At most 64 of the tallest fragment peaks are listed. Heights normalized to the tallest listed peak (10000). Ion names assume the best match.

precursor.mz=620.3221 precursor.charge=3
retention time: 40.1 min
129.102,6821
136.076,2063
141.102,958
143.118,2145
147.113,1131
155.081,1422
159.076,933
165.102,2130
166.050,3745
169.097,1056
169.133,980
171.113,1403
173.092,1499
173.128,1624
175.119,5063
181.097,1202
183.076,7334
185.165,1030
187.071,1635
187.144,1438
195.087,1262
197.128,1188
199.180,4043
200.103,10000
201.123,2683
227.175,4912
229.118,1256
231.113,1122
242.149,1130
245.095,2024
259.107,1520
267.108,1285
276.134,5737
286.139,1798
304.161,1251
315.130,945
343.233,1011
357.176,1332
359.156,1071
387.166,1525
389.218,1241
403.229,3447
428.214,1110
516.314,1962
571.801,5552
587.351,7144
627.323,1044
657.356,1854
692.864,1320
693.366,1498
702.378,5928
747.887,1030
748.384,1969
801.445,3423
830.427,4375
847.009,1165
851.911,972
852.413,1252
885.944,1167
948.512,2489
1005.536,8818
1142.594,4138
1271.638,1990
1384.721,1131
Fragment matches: 159.076 is internal DA-CO; 175.119 is y1; 183.076 is b2-NH3; 187.071 is internal DA; 195.087 is internal HG; 200.103 is b2; 201.123 is internal VE-CO; 229.118 is internal VE; 242.149 is internal QL; 267.108 is internal EH; 276.134 is internal QF; 286.139 is internal VDA; 304.161 is y2; 389.218 is internal FQL; 403.229 is y3; 516.314 is y4; 571.801 is y10++; 587.351 is y5; 627.323 is y11-H2O++; 692.864 is y12++; 693.366 is y12++ 13C; 702.378 is y6; 747.887 is y13-H2O++; 748.384 is y13-NH3++; 801.445 is y7; 830.427 is y14++; 885.944 is y15-NH3++; 948.512 is y8; 1005.536 is y9; 1142.594 is y10; 1271.638 is y11; 1384.721 is y12
Ranking:
- AQFQLEHGFVDAIVER [99%]
Error: +3.8 ppm
Share of listed intensity explained: 64%
Cleavages seen: 13 of 15
Protein: Multifunctional fusion protein (accD, C7G5K7)
Position in protein: 261-276
Observed mass: 1857.944 Da
Residues the ladder does not order: A1-Q2, F3-Q4

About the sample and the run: The sample analysed here came from Roseburia intestinalis L1-82. Protein digestion was performed with trypsin. Recorded with HCD fragmentation (instrument: Q Exactive).